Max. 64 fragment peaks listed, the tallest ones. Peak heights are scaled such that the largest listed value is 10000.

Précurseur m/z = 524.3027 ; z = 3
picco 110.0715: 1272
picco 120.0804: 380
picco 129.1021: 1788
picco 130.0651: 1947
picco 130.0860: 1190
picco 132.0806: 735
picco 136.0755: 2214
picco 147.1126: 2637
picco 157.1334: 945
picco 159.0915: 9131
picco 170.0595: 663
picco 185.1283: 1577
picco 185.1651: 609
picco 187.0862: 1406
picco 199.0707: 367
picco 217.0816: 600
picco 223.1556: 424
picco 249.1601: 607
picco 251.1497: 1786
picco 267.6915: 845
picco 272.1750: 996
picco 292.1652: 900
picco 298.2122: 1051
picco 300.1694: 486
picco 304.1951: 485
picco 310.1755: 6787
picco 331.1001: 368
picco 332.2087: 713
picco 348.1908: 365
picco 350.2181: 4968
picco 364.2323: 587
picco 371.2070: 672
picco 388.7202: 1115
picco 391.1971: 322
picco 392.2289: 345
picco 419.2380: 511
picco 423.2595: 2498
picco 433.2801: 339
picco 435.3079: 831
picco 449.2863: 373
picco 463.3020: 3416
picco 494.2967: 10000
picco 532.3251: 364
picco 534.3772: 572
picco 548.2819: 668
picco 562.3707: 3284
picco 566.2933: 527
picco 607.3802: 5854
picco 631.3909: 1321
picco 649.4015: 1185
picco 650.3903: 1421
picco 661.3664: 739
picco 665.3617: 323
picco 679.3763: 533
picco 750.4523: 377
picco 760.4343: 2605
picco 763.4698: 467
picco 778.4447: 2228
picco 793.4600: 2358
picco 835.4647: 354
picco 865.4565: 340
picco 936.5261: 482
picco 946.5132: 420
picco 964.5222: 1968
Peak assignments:
* 147.1126 = y1+
* 310.1755 = y2+
* 423.2595 = y3+
* 494.2967 = y4+
* 607.3802 = y5+
* 304.1951 = y5++
* 793.4600 = y6+
* 350.2181 = b3+
* 463.3020 = b4+
* 562.3707 = b5+
* 649.4015 = b6+
* 778.4447 = b7+
* 964.5222 = b8+
* 129.1021 = y1-H2O+
* 130.0860 = y1-NH3+
* 292.1652 = y2-H2O+
* 388.7202 = y6-NH3++
* 332.2087 = b3-H2O+
* 631.3909 = b6-H2O+
* 760.4343 = b7-H2O+
* 946.5132 = b8-H2O+
* 185.1651 = a2+
* 435.3079 = a4+
* 534.3772 = a5+
* 750.4523 = a7+
* 936.5261 = a8+
* 157.1334 = internal IA-CO
* 185.1283 = internal IA
* 199.0707 = internal SQ(+0.98)-H2O
* 217.0816 = internal SQ(+0.98)
* 223.1556 = internal LH-CO
* 251.1497 = internal LH
* 272.1750 = internal WI-CO
* 298.2122 = internal IAL
* 300.1694 = internal WI
* 348.1908 = internal ALY
* 364.2323 = internal LHL
* 371.2070 = internal WIA
* 110.0715 = immonium H
* 136.0755 = immonium Y
* 159.0915 = immonium W
Candidates: {"VLHLVSQ(+0.98)WIALYK": "very high"}
Calculated mass: 1569.8919 Da; Explained intensity: 85%; Species: Homo sapiens; Measured neutral mass: 1569.886 Da; Order not fixed by the main ion series: V1-H3

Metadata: Sample: Homo sapiens. The sample was digested using trypsin. MS2 fragmentation method: HCD.